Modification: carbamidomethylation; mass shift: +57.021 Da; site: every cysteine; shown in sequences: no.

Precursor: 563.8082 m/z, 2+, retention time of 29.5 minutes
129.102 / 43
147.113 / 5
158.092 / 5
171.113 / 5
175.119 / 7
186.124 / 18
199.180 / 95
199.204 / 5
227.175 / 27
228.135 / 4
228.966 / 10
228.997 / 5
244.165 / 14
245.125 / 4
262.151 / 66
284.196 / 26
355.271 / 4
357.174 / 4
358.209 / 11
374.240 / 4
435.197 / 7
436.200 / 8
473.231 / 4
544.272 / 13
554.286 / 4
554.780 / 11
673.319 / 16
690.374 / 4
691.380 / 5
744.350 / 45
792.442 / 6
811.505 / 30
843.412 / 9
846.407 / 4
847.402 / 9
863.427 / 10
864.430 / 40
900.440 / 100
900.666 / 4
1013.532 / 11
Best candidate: IIGVAEADNPK
Confidence in the match: high
Mods: none
Chemical formula: C49H83N13O17
Monoisotopic mass: 1125.6030 Da
Precursor error: -1.0 ppm
Matched intensity: 61%
Bond coverage: 10 of 10
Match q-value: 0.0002
Neutral mass: 1125.602 Da
Residues whose order the peaks leave open: none
Assignments:
- y1, 147.113
- y2, 244.165
- y3, 358.209
- y4, 473.231
- y5, 544.272
- y6, 673.319
- y7, 744.350
- y8, 843.412
- y9, 900.440
- y10, 1013.532
- b2, 227.175
- b3, 284.196
- y1-H2O, 129.102
- a2, 199.180
- IG internal, 171.113
- GVA internal, 228.135
- GVAE internal, 357.174

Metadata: The sample: organism: Metallosphaera javensis; material: whole cells; treatment: none (host monoculture). Enzymatic digestion was performed using trypsin. The measurements used Orbitrap Exploris 480 as the mass spectrometer and HCD for fragmentation.